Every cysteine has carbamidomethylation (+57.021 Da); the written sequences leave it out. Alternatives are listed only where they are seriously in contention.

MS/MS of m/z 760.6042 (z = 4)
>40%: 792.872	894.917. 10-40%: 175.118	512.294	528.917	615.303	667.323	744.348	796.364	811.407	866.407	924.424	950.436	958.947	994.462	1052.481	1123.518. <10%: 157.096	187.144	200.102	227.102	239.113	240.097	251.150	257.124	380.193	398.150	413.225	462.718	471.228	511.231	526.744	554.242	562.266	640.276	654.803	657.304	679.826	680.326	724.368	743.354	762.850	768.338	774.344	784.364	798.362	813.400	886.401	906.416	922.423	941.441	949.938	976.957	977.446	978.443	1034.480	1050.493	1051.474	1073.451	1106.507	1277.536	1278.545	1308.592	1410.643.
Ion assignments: 157.10 b2; 175.12 y1; 200.10 internal QA; 227.10 internal PE; 239.11 internal TH; 251.15 internal HL; 257.12 internal QQ; 380.19 internal EHL; 398.15 internal MEH; 413.23 y3; 462.72 b8²⁺; 511.23 internal MEHL; 512.29 y4; 526.74 b9²⁺; 528.92 y13³⁺; 554.24 b5; 562.27 b10²⁺; 615.30 y10²⁺; 654.80 b12²⁺; 667.32 b6; 679.83 y11²⁺; 680.33 y11²⁺ isotope; 724.37 y6; 744.35 y12²⁺; 774.34 internal PEEFRD; 784.36 y13-NH3²⁺; 792.87 y13²⁺; 796.36 b7; 811.41 y7; 866.41 y14²⁺; 886.40 y15-NH3²⁺; 894.92 y15²⁺; 906.42 b8-H2O; 924.42 b8; 949.94 y16-H2O²⁺; 950.44 y16-NH3²⁺; 958.95 y16²⁺; 994.46 y17²⁺; 1034.48 b9-H2O; 1052.48 b9; 1123.52 b10; 1308.59 b12
Likeliest peptide: GVMEHLEQQAQGFPEEFRDSPDVTHR - 0.99
Precursor mass error: -2.1 ppm | Matched intensity: 84% | Backbone bonds with an ion: 18 of 25 | Source protein: Spectrin beta chain, erythrocytic (SPTB, P11277) | Residues: 797-822 | Taxon: Homo sapiens | Order not shown by the fragments: G1-V2, M3-H5, F17-D19, P21-D22, T24-H25

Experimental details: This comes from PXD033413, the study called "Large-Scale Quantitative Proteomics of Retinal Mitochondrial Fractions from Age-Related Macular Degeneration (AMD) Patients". Organism: Homo sapiens. The sample: material: retinal pigment epithelium, organelle-enriched fraction; clinical group: no AMD (Minnesota Grading System stage 1). The peptides result from digestion with trypsin. The instrument used was Orbitrap Fusion Lumos.